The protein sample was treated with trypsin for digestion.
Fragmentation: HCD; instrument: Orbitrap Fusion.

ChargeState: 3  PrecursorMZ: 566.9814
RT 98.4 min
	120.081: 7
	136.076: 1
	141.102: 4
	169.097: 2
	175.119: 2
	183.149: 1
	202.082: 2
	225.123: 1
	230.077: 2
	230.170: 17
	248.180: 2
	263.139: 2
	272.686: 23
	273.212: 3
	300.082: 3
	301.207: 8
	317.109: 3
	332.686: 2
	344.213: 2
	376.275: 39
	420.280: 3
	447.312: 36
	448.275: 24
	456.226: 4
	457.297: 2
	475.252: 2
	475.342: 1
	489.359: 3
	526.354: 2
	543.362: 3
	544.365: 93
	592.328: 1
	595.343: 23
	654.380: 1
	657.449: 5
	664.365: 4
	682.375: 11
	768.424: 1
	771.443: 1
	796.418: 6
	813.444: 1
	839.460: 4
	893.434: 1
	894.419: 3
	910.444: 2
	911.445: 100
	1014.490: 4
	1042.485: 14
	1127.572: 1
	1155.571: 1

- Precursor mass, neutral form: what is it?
  1697.922 Da, found by subtracting 1.00728 from the m/z and multiplying the difference by 3.

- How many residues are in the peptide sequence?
  11 residues long.

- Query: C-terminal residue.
  Lysine (K).

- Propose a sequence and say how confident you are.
  [TMT6plex]-AFFSNDMLPAK[TMT6plex]
Posterior probability: 0.99

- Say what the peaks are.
  911.445 b6
544.365 y3
376.275 y1
447.312 y2
448.275 b2
272.686 y3^2
595.343 b3
230.170 intact tag
1042.485 b7
682.375 b4
301.207 b1
120.081 Imm-F
796.418 b5
657.449 y4
1014.490 a7
664.365 b4-18
141.102 PA-28 internal
317.109 SND internal
420.280 a2
894.419 b6-17
273.212 a1
230.077 ND internal
202.082 SN internal
526.354 y3-18
169.097 PA internal
1155.571 b8
654.380 a4
1127.572 a8
893.434 b6-18
768.424 a5

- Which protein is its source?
  LP03183p (CG32633-RA, D9PTS0), residues 40 to 50.